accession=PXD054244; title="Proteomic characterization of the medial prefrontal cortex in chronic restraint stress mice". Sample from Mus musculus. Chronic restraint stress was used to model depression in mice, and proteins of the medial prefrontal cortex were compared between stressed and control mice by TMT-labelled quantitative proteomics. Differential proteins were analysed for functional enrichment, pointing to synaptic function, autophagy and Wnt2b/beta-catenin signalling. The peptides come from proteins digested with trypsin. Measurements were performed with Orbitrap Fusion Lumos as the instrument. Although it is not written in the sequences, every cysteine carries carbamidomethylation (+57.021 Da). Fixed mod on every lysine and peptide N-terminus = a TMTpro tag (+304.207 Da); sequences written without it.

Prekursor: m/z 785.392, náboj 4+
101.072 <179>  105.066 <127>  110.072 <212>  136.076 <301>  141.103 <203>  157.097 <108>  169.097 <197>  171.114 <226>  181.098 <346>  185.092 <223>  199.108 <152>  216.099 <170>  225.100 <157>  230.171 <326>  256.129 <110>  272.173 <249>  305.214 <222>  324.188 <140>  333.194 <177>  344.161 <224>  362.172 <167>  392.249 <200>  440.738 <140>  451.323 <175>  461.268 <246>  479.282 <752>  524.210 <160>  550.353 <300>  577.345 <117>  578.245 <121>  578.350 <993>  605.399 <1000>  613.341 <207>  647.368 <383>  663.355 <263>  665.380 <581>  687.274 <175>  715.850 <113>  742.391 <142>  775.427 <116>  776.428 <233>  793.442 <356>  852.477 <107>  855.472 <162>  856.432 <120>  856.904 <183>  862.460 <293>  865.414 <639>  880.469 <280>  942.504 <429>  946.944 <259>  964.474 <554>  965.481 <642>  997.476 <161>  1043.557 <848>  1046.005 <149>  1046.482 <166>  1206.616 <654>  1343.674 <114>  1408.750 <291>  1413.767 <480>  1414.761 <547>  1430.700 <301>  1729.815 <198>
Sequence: SSVSQSPAPTYPSDSHYTSLEQNVPR (confidence 99%)
Elemental formula: C129[13C]7H209N35[15N]2O48
Calculated mass: 3137.5226 Da
Cleavages seen: 19 of 25
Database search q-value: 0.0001
Protein match: Protein bassoon (Bsn, O88737)
Protein positions: 3213-3238
Labelled peaks: imm(Q) at 101.072, imm(H) at 110.072, imm(Y) at 136.076, internal PA-CO at 141.103, internal SP-CO at 157.097, internal PA at 169.097, internal PT-CO at 171.114, internal PT-H2O at 181.098, internal SP at 185.092, internal PT at 199.108, internal SQ at 216.099, internal SH at 225.100, internal SPA at 256.129, y(2) at 272.173, intact tag at 305.214, internal PTY-H2O at 344.161, internal PTY at 362.172, b(1) at 392.249, b(2)-H2O at 461.268, b(2) at 479.282, internal PSDSH at 524.210, a(3) at 550.353, b(3) at 578.350, y(5) at 613.341, b(4)-H2O at 647.368, b(4) at 665.380, internal PSDSHY at 687.274, y(12)++ at 715.850, y(6) at 742.391, b(5)-H2O at 775.427, b(5) at 793.442, a(6) at 852.477, y(7) at 855.472, y(15)-NH3++ at 856.904, b(6)-H2O at 862.460, y(15)++ at 865.414, b(6) at 880.469, y(8) at 942.504, y(16)++ at 946.944, y(17)++ at 997.476, y(9) at 1043.557, y(18)++ at 1046.005, y(10) at 1206.616, y(11) at 1343.674, y(12) at 1430.700, y(15) at 1729.815